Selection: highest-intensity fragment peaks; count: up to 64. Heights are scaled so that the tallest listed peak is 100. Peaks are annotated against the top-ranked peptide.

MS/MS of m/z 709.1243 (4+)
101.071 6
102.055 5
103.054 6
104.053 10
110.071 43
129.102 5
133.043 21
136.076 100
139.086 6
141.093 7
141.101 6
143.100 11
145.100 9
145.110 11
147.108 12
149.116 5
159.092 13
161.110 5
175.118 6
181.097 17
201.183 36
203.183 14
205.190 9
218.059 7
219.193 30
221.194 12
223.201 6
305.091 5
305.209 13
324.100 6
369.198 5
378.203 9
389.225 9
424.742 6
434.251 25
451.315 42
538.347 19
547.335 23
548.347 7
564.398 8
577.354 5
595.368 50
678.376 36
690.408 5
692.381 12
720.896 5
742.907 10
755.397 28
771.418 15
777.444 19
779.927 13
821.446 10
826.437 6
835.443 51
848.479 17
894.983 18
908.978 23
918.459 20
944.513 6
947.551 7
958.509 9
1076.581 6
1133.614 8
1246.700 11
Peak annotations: 451.32 (y1), 538.35 (y2), 595.37 (y3), 755.40 (y4), 378.20 (y4++), 918.46 (y5), 434.25 (b1), 547.34 (b2), 678.38 (b3), 777.44 (b4), 848.48 (b5), 947.55 (b6), 1076.58 (b7), 1133.61 (b8), 1246.70 (b9), 692.38 (b10++), 742.91 (b11++), 771.42 (b12++), 835.44 (b13++), 908.98 (b14++), 958.51 (b15++), 577.35 (y3-H2O), 369.20 (y4-H2O++), 826.44 (b13-H2O++), 218.06 (internal C(cam)G), 305.09 (internal C(cam)GS), 324.10 (internal YC(cam)), 101.07 (immonium Q), 102.06 (immonium E), 104.05 (immonium M), 110.07 (immonium H), 133.04 (immonium C(cam)), 136.08 (immonium Y), 305.21 (intact tag)
Candidate sequences:
  (itraq8)-ELMVAVEGLHTGQFVYC(cam)GSK(itraq8) [secure]
Modifications: an iTRAQ 8-plex tag on the N-terminus, carbamidomethylation on C17 and an iTRAQ 8-plex tag on K20 | Molecular formula: C112[13C]14H201N31[15N]2O36S2 | Calculated monoisotopic mass: 2832.4764 Da | Error: -2.9 ppm | Intensity explained: 68% | Precursor neutral mass: 2832.468 Da

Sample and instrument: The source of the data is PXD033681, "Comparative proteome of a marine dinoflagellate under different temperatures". Organism of origin: Prorocentrum donghaiense. Experimental condition: material: cells; medium: K medium in filtered seawater (30 psu); itraq mix: 19, 22, 25 and 28 °C, two biological replicates each. Protease for the digest: trypsin. Tandem mass spectra were obtained on Q Exactive by means of HCD fragmentation.